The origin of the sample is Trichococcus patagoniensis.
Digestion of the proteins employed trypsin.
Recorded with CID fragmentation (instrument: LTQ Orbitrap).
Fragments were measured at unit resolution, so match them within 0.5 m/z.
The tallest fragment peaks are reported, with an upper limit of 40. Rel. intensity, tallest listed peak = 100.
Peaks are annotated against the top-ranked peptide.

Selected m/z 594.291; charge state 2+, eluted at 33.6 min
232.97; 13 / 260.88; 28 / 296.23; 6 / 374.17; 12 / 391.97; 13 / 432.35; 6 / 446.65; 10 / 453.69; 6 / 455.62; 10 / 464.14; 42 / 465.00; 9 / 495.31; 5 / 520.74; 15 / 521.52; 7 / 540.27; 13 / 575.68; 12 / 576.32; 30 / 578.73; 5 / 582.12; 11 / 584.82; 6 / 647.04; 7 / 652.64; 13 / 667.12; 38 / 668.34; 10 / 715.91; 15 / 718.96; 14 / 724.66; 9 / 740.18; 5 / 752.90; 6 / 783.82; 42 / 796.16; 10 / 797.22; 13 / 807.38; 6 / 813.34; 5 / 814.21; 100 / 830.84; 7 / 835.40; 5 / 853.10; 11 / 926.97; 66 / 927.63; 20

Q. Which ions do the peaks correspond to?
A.
- 391.97: y3
- 667.12: y5
- 814.21: y6
- 926.97: y7
- 464.14: y7++
- 520.74: y8++
- 260.88: b2
- 374.17: b3
- 796.16: b6
- 853.10: b7
- 797.22: y6-NH3
- 835.40: b7-H2O
- 232.97: a2

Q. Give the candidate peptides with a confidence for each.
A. FIIFM(+15.99)QGC(+57.02)R (confidence 0.99)

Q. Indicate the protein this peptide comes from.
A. Pyruvate formate-lyase-activating enzyme (C8U37_10828, A0A2T5IKW2), residues 25 to 33.